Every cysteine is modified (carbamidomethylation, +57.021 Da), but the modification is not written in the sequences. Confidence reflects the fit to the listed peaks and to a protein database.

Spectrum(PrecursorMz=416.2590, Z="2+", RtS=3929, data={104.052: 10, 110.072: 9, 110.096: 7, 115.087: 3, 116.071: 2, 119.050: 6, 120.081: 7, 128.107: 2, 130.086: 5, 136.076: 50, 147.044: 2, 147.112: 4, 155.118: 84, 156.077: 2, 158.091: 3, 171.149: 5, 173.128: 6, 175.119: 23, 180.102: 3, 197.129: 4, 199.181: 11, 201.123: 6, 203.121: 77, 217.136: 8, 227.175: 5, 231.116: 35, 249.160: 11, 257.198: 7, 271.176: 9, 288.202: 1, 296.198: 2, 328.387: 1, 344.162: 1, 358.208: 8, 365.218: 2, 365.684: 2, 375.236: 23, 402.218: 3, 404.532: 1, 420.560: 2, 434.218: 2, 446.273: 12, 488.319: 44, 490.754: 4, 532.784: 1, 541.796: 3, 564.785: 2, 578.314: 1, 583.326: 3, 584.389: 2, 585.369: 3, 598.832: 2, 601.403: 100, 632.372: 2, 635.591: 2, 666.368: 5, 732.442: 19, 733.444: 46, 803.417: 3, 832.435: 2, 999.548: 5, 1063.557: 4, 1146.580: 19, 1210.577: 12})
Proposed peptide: VMLLSLR (near certain, 99%)
Molecular formula: C37H70N10O9S | Theoretical neutral mass: 830.5048 Da | Precursor mass error: -1.6 ppm | Backbone bonds with an ion: 6 of 6 | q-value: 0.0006 | From protein: asparaginase (Dmel\CG8526, Q9VH61) | Taxon: Drosophila melanogaster | Observed mass: 830.503 Da | Order not fixed by the main ion series: none
Annotation:
104.052 → Imm-M
158.091 → y1-NH3
173.128 → internal-LS-CO
175.119 → y1
199.181 → internal-LL-CO
201.123 → internal-LS
203.121 → a2
227.175 → internal-LL
231.116 → b2
271.176 → y2-NH3
288.202 → y2
358.208 → y3-NH3
375.236 → y3
488.319 → y4
601.403 → y5
732.442 → y6

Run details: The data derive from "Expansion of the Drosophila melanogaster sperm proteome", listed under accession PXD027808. Origin (species): Drosophila melanogaster. Sperm in LDS buffer with reducing agent, 1D SDS-PAGE, in-gel trypsin digestion; nano C18 EASY-spray column, 120 min acetonitrile gradient; Q Exactive, data-dependent Top 20 MS/MS. Recorded for this sample: strain: w1118; material: sperm from seminal vesicles; time: 7 days old; medium: cornmeal medium. Digestion was done with trypsin. The data come from Q Exactive.